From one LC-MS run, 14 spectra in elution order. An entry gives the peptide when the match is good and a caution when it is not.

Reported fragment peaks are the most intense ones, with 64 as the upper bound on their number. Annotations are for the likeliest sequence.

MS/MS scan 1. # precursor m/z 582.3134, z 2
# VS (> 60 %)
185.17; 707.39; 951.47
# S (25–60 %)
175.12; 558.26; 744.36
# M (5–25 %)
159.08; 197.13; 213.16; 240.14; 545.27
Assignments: 175.12 y1, 707.39 y7, 951.47 y9, 213.16 b2, 185.17 a2
First choice: VIDEPLGGAHR
Chance of being right: 0.90
Mods: none

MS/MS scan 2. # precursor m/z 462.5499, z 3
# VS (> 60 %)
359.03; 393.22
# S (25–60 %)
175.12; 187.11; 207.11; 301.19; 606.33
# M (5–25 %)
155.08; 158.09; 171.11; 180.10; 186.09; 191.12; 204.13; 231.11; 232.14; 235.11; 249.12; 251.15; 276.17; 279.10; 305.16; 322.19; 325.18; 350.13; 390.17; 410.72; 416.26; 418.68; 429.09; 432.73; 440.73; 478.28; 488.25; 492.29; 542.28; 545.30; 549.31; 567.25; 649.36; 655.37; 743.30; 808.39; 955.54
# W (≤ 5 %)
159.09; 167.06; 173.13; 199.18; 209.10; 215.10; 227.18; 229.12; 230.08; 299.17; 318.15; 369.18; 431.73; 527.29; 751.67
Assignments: 175.12 y1, 322.19 y2, 393.22 y3, 492.29 y4, 549.31 y5, 606.33 y6, 808.39 y8, 235.11 b2, 350.13 b3, 158.09 y1-NH3, 305.16 y2-NH3, 207.11 a2, 230.08 DGG internal
First choice: AYDVESDGGVAFR
Chance of being right: 0.99
Mods: none

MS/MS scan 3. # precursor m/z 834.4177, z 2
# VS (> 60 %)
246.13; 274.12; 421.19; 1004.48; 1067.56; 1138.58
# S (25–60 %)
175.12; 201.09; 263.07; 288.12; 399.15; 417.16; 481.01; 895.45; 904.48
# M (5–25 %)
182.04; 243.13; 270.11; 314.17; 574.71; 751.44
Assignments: 904.48 y8, 1067.56 y9, 1138.58 y10, 288.12 b3, 417.16 b4, 270.11 b3-H2O, 399.15 b4-H2O, 314.17 AEI internal
First choice: ESAEIAYSYIGSHLK
Chance of being right: 0.90
Mods: none

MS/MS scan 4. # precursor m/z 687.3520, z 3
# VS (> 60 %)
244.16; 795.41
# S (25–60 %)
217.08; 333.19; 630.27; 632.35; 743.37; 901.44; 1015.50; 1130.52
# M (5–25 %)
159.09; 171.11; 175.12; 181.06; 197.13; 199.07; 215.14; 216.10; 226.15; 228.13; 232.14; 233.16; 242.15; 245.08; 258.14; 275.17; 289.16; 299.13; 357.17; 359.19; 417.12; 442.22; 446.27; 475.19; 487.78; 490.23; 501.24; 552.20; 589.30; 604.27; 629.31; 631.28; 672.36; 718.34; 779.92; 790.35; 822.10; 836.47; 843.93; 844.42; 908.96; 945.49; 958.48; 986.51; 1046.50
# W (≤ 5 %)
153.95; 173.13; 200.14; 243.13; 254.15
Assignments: 244.16 y2, 359.19 y3, 490.23 y4, 589.30 y5, 718.34 y6, 501.24 b4, 743.37 b6, 844.42 b7, 901.44 b8, 226.15 y2-H2O, 442.22 b8-H2O++, 357.17 NIE internal
First choice: RQTDELTGLTNIEVMDPK
Chance of being right: 0.99
Mods: none
Likely interfering peptide: DEDGYYWITGR, 2+, precursor 687.80. Ions: 175.12 y1, 232.14 y2, 245.08 b2, 333.19 y3, 417.12 b4, 446.27 y4, 632.35 y5, 795.41 y6, 958.48 y7, 1015.50 y8, 1130.52 y9

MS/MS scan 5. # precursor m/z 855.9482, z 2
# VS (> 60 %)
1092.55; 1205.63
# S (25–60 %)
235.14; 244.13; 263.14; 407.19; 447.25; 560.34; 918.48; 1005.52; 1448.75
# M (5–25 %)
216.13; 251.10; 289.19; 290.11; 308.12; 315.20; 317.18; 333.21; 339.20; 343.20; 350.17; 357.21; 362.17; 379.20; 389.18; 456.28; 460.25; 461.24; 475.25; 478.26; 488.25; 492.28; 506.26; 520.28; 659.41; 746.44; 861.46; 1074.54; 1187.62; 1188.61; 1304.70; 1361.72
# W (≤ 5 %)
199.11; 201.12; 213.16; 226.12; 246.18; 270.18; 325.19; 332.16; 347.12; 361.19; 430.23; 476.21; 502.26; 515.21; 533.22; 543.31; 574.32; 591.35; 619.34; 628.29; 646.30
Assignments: 246.18 y2, 333.21 y3, 447.25 y4, 560.34 y5, 659.41 y6, 746.44 y7, 861.46 y8, 918.48 y9, 1005.52 y10, 1092.55 y11, 1205.63 y12, 1304.70 y13, 1361.72 y14, 1448.75 y15, 263.14 b2, 350.17 b3, 407.19 b4, 506.26 b5, 619.34 b6, 315.20 y3-H2O, 430.23 y4-NH3, 543.31 y5-NH3, 1074.54 y11-H2O, 1187.62 y12-H2O, 1188.61 y12-NH3, 332.16 b3-H2O, 389.18 b4-H2O, 488.25 b5-H2O, 235.14 a2, 379.20 a4, 478.26 a5, 591.35 a6, 201.12 LS internal, 213.16 VL internal, 226.12 SGV-H2O internal, 244.13 SGV internal, 251.10 YS internal, 270.18 GVL internal, 290.11 YSG-H2O internal, 308.12 YSG internal, 347.12 SSGD internal, 357.21 SGVL internal
First choice: VYSGVLSSGDSVLNSVK
Chance of being right: 0.99
Mods: none

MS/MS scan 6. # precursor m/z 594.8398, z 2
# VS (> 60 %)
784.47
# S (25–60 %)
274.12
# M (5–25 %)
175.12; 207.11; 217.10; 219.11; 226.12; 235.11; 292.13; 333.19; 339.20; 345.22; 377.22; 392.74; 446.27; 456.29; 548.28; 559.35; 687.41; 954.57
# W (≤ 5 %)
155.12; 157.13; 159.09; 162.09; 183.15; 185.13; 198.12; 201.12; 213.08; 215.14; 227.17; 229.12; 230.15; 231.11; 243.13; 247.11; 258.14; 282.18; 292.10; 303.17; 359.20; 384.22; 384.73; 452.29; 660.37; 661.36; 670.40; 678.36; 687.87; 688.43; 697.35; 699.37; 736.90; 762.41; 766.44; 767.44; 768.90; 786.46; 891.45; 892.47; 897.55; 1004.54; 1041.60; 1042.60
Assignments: 175.12 y1, 333.19 y3, 446.27 y4, 559.35 y5, 687.41 y6, 784.47 y7, 392.74 y7++, 897.55 y8, 954.57 y9, 1041.60 y10, 235.11 b2, 292.13 b3, 767.44 y7-NH3, 384.22 y7-NH3++, 217.10 b2-H2O, 274.12 b3-H2O, 207.11 a2, 198.12 PQ-CO internal, 201.12 LS internal, 226.12 PQ internal, 227.17 LL internal, 258.14 SGL internal, 339.20 LPQ internal, 452.29 LPQL internal, 1042.60 y10 M+1
First choice: FSGLPQLLSAR
Chance of being right: 0.99
Mods: none

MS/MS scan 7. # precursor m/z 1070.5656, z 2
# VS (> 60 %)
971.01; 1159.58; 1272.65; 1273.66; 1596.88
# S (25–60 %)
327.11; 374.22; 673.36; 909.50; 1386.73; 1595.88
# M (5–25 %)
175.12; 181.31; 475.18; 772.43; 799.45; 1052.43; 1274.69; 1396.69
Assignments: 175.12 y1, 374.22 y3, 673.36 y6, 772.43 y7, 909.50 y8, 1159.58 y10, 1272.65 y11, 1595.88 y14, 1273.66 y11 M+1, 1596.88 y14 M+1
First choice: ISPSC[Carbamidomethyl]PLILSYHVALDQAR
Chance of being right: 0.90
Mods: carbamidomethylation on C5

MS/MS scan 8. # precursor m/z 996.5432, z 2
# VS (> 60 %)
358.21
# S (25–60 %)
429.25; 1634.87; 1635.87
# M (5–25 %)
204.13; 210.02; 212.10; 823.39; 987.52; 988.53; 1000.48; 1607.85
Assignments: 204.13 y2, 358.21 y4, 429.25 y5, 1634.87 b16, 987.52 precursor-H2O++, 212.10 PGG internal, 1635.87 b16 M+1
First choice: EAEDGDILRPGLALLAPGGK
Chance of being right: 0.60

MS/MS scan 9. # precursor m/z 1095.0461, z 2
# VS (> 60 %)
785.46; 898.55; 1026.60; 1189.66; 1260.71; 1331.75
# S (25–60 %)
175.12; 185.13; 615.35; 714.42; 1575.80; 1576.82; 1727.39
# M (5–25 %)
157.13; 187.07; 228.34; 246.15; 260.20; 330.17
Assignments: 175.12 y1, 246.15 y2, 615.35 y5, 714.42 y6, 785.46 y7, 898.55 y8, 1026.60 y9, 1189.66 y10, 1260.71 y11, 1331.75 y12, 1575.80 y14, 185.13 b2, 157.13 a2, 187.07 AD internal
First choice: LAADAGDDEAAYQLAVQQLAR
Chance of being right: 0.99
Mods: none

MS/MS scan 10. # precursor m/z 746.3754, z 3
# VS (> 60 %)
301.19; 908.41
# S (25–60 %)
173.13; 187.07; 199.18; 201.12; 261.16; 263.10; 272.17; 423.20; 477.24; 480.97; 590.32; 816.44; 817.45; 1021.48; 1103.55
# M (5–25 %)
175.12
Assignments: 175.12 y1, 477.24 y4, 590.32 y5, 817.45 y8, 1103.55 y11, 423.20 b4, 908.41 b9, 1021.48 b10, 173.13 LS-CO internal, 201.12 LS internal
First choice: DGLHLDGAELLNGDGGLLSSQR
Chance of being right: 0.90
Mods: none

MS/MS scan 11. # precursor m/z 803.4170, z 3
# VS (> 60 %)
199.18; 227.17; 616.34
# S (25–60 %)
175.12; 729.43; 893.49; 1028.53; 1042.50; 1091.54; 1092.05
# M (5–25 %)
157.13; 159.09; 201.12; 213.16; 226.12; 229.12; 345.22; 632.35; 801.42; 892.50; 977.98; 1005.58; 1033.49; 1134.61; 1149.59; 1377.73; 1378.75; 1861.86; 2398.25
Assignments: 175.12 y1, 616.34 y6, 729.43 y7, 1005.58 y9, 1134.61 y10, 1377.73 y12, 1091.54 y19++, 227.17 b2, 1033.49 y18-NH3++, 199.18 a2, 201.12 VE-CO internal, 213.16 LV internal, 229.12 VE internal
First choice: ILVESC[Carbamidomethyl]TDIDKELYLGAVVDR
Chance of being right: 0.90
Mods: carbamidomethylation on C6

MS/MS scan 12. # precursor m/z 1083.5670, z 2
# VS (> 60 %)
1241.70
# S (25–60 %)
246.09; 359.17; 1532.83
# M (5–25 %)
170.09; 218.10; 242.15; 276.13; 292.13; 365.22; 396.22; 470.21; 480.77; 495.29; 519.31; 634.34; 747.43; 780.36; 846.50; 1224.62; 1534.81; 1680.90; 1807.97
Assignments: 519.31 y5, 634.34 y6, 747.43 y7, 846.50 y8, 1241.70 y12, 1532.83 y14, 1807.97 y17, 246.09 b2, 359.17 b3, 470.21 b5-NH3, 218.10 a2, 242.15 IGA internal, 276.13 GAF internal, 292.13 YQ internal, 396.22 PQAV internal, 495.29 PQAVV internal
First choice: NMIGAFYQPQAVVIDTASLK
Chance of being right: 0.90
Mods: none

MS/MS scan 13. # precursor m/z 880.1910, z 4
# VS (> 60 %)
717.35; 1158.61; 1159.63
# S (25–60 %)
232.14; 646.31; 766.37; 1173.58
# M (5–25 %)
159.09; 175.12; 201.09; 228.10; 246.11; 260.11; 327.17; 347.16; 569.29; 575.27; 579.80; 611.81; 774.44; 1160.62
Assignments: 175.12 y1, 232.14 y2, 347.16 y3, 575.27 y5, 646.31 y6, 717.35 y7, 246.11 b3, 228.10 b3-H2O, 327.17 b4-H2O, 569.29 b6-H2O, 201.09 AE internal, 159.09 immonium W
First choice: SGTVIEPWLTDQWYVSTKPLAEDAIAAVEDGR
Chance of being right: 0.60

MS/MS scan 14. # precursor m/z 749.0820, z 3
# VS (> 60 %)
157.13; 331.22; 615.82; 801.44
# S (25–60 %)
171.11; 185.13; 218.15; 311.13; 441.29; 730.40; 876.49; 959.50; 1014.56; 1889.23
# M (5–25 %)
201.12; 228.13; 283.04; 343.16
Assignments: 218.15 y2, 730.40 y8, 801.44 y9, 1014.56 y11, 185.13 b2, 876.49 b9, 201.12 y2-NH3, 157.13 a2, 171.11 IG internal, 228.13 IGG internal, 343.16 IGGD internal
First choice: AIGGDIHVLVAGQNVAAVAEAAAK
Chance of being right: 0.90
Mods: none

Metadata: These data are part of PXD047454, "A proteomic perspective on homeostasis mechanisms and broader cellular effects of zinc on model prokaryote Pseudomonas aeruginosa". Organism: Pseudomonas aeruginosa PAO1. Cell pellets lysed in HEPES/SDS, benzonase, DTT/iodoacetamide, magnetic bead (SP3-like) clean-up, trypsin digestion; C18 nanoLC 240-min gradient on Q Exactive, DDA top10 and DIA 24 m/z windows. Experimental condition: material: cells; medium: M9 minimal medium; time: 16 h (mid-log phase). Digestion was done with trypsin. Spectra were acquired on Q Exactive.